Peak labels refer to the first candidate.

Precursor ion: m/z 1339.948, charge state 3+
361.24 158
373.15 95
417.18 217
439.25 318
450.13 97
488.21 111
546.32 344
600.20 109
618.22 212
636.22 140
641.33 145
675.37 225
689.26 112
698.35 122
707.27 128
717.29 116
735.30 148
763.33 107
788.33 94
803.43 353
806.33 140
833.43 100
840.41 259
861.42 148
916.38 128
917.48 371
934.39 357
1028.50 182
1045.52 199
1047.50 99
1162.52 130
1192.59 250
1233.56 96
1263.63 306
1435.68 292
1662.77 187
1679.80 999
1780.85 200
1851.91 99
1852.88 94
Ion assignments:
ion	m/z
y3	361.24
int(WDA)	373.15
int(PFGD)	417.18
int(PIID)	439.25
int(SSDC[Carbamidomethyl])	450.13
int(PFGDA)	488.21
y5	546.32
b6-H2O	618.22
b6	636.22
int(PIIDMA)	641.33
y6	675.37
b7-H2O	717.29
b7	735.30
b8-H2O	788.33
y8	803.43
b8	806.33
y16²⁺	840.41
b9-H2O	916.38
y9	917.48
b9	934.39
y10-NH3	1028.50
y10	1045.52
y11	1192.59
y12	1263.63
y14	1435.68
y16-NH3	1662.77
y16	1679.80
y17	1780.85
Candidates:
* VSSDC[Carbamidomethyl]SVAQPIIDMAGYWDAATPFGDAFQNGAEGQITK (prob. 0.90)
PTMs: carbamidomethylation on C5
Share of listed intensity explained: 83%
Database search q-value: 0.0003

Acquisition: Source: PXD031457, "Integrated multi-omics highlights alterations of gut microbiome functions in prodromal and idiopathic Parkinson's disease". Conditions of this sample: organism: human gut metagenome; material: feces. Enzyme: trypsin. Acquisition was done on Q Exactive HF.